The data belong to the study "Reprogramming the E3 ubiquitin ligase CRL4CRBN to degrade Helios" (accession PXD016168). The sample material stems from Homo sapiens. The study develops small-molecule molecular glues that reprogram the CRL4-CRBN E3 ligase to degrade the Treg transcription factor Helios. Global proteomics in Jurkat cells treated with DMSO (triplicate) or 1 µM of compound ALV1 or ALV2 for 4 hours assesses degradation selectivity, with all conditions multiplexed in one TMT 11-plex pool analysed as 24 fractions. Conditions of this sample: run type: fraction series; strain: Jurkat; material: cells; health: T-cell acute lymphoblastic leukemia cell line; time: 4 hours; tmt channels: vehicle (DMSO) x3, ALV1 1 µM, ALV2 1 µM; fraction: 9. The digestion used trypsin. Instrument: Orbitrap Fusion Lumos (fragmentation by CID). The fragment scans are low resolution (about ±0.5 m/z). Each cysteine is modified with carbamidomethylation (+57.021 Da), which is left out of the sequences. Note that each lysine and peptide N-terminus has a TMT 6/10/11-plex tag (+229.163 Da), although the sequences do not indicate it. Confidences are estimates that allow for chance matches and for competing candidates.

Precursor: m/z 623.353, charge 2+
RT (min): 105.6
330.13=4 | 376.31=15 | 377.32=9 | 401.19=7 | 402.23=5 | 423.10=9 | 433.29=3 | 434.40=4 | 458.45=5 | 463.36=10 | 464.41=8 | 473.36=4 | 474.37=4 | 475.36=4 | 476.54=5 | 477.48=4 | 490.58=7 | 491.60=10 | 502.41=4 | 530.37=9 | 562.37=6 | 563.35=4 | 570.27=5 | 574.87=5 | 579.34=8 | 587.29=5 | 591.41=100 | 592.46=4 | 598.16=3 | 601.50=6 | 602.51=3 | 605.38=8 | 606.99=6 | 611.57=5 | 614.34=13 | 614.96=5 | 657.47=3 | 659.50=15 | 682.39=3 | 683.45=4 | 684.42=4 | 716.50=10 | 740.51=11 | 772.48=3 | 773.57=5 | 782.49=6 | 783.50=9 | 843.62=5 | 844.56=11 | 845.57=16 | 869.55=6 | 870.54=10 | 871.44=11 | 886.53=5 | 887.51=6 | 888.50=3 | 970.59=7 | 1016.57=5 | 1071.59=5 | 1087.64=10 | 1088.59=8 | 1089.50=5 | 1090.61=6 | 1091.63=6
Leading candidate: GGWPIMVTR
Estimated confidence: 0.80
Other candidates: EDLEPGK [0.05]; none of these [0.15]
Another sequence also explains some of the peaks.
Neutral mass: 1244.691 Da
Annotation, assuming the first:
mz,ion
502.41,a3
530.37,b3
601.50,y5-H2O
602.51,y5-H2O isotope
614.34,precursor-H2O^2
716.50,y6
740.51,b5
871.44,b6
970.59,b7
1071.59,b8